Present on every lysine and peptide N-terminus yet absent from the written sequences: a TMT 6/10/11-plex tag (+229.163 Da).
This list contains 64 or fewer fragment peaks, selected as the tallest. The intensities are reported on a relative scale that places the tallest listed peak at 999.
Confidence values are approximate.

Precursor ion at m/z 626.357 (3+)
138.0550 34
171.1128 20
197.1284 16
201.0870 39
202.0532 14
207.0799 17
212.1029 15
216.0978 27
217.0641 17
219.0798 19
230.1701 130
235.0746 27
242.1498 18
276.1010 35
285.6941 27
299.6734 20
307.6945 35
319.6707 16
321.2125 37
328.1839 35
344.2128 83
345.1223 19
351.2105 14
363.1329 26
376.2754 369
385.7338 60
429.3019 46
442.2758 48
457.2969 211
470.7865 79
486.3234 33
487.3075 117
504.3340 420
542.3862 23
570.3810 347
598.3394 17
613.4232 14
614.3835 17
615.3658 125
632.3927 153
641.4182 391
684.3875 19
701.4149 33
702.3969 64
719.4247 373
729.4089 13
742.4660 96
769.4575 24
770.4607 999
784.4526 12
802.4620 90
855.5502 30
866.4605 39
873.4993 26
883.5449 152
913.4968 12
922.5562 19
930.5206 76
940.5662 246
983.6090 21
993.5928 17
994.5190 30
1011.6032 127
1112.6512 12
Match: NLLAEIGAM[+15.9949]SQQK
How sure: 0.99
PTMs: oxidation on M9
Chemical formula: C75[13C]8H143N19[15N]2O25S
Calculated monoisotopic mass: 1876.0494 Da
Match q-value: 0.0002
Taxon: Drosophila melanogaster
Observed mass: 1876.049 Da
Order not fixed by the main ion series: none
Fragment assignments: [(376.2754, "y1"), (504.3340, "y2"), (632.3927, "y3"), (719.4247, "y4"), (866.4605, "y5"), (994.5190, "y7"), (344.2128, "b1"), (457.2969, "b2"), (570.3810, "b3"), (641.4182, "b4"), (770.4607, "b5"), (883.5449, "b6"), (940.5662, "b7"), (1011.6032, "b8"), (486.3234, "y2-H2O"), (487.3075, "y2-NH3"), (614.3835, "y3-H2O"), (615.3658, "y3-NH3"), (701.4149, "y4-H2O"), (702.3969, "y4-NH3"), (351.2105, "y4-H2O++"), (802.4620, "y5-CH4SO"), (873.4993, "y6-CH4SO"), (930.5206, "y7-CH4SO"), (922.5562, "b7-H2O"), (993.5928, "b8-H2O"), (429.3019, "a2"), (542.3862, "a3"), (613.4232, "a4"), (742.4660, "a5"), (855.5502, "a6"), (983.6090, "a8"), (171.1128, "int IG"), (201.0870, "int AE"), (207.0799, "int M[+15.9949]S-CO"), (216.0978, "int SQ"), (217.0641, "int M[+15.9949]S-H2O"), (219.0798, "int AM[+15.9949]"), (235.0746, "int M[+15.9949]S"), (242.1498, "int IGA"), (276.1010, "int GAM[+15.9949]"), (345.1223, "int M[+15.9949]SQ-H2O"), (363.1329, "int M[+15.9949]SQ"), (230.1701, "whole tag")]

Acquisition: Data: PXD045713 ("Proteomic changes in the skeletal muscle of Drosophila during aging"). The origin of the sample is Drosophila melanogaster. Experimental condition: run type: fraction series; strain: w1118; material: thorax (skeletal muscle), male; mixed conditions: age 1 week and 8 weeks; fraction: 11. The proteins had been digested by trypsin. Note that the data were acquired on Orbitrap Fusion with HCD fragmentation.